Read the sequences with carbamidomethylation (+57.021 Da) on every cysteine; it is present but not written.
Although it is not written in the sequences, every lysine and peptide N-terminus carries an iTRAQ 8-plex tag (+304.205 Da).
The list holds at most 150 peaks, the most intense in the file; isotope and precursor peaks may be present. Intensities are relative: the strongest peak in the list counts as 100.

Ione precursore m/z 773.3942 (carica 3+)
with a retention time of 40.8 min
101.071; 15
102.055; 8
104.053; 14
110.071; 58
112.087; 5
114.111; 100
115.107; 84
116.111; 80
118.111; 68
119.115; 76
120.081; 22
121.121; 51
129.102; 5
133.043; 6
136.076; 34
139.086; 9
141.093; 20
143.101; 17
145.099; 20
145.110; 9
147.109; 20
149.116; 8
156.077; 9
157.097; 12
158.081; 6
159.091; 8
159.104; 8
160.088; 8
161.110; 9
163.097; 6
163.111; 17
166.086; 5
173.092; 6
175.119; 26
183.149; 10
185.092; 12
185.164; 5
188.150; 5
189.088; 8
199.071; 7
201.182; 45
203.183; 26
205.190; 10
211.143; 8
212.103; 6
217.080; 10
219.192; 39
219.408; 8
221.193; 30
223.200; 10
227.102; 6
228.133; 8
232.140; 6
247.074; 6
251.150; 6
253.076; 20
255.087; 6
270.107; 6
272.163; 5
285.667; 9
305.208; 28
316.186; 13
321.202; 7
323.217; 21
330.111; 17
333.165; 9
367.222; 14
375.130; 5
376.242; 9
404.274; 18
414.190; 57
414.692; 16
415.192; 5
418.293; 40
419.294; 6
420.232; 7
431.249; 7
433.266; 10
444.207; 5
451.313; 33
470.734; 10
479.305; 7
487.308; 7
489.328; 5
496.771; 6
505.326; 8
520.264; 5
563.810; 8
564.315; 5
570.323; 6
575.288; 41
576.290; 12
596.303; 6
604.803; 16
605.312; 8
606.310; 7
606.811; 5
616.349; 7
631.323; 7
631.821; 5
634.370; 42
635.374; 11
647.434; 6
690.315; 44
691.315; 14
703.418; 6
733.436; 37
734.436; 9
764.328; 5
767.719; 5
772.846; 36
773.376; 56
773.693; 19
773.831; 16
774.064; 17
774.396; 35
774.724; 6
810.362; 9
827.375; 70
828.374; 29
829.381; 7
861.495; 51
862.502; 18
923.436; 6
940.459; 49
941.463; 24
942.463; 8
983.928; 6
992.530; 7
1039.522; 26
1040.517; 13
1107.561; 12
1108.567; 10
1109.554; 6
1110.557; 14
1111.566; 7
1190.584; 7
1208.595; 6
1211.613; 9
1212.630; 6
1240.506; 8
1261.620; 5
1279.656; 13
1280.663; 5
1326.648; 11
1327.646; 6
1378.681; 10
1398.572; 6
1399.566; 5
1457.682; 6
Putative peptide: LSEVQMDTAVIHDNTQGR (firm, 99%)
Mods: only the fixed ones; Chemical formula: C89[13C]7H160N29[15N]O34S; Monoisotopic mass: 2317.1639 Da; Precursor error: -1.4 ppm; Share of listed intensity explained: 58%; Bonds covered: 15 of 17; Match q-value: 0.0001; Taxon: Penaeus vannamei
Interpreted peaks: 101.07 -> Q immonium | 102.06 -> E immonium | 104.05 -> M immonium | 110.07 -> H immonium | 112.09 -> R-NH3 immonium | 114.11 -> tag reporter | 115.11 -> tag reporter | 116.11 -> tag reporter | 118.11 -> tag reporter | 119.12 -> tag reporter | 121.12 -> tag reporter | 173.09 -> internal TA | 175.12 -> y1 | 189.09 -> internal SE-CO | 199.07 -> internal SE-H2O | 217.08 -> internal SE | 228.13 -> internal VQ | 232.14 -> y2 | 247.07 -> internal MD | 251.15 -> internal IH | 375.13 -> internal QMD | 414.19 -> y7 2+ | 414.69 -> y7 2+ M+1 | 415.19 -> y7 2+ M+2 | 418.29 -> b1 | 419.29 -> b1 M+1 | 444.21 -> internal SEVQ | 470.73 -> y8 2+ | 487.31 -> b2-H2O | 505.33 -> b2 | 520.26 -> y9 2+ | 575.29 -> y5 | 576.29 -> y5 M+1 | 616.35 -> b3-H2O | 634.37 -> b3 | 635.37 -> b3 M+1 | 690.32 -> y6 | 691.32 -> y6 M+1 | 733.44 -> b4 | 734.44 -> b4 M+1 | 767.72 -> p-NH3 3+ | 827.38 -> y7 | 828.37 -> y7 M+1 | 829.38 -> y7 M+2 | 861.50 -> b5 | 862.50 -> b5 M+1 | 923.44 -> y8-NH3 | 940.46 -> y8 | 941.46 -> y8 M+1 | 942.46 -> y8 M+2 | 992.53 -> b6 | 1039.52 -> y9 | 1040.52 -> y9 M+1 | 1107.56 -> b7 | 1108.57 -> b7 M+1 | 1110.56 -> y10 | 1111.57 -> y10 M+1 | 1190.58 -> b8-H2O | 1208.60 -> b8 | 1211.61 -> y11 | 1261.62 -> b9-H2O | 1279.66 -> b9 | 1280.66 -> b9 M+1 | 1326.65 -> y12 | 1327.65 -> y12 M+1 | 1457.68 -> y13

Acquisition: Source species: Penaeus vannamei. Experimental condition: material: hepatopancreas; treatment: white spot syndrome virus infection; time: 12 h post infection. Protein cleavage by trypsin. The mass spectrometer used for acquisition was Q Exactive HF.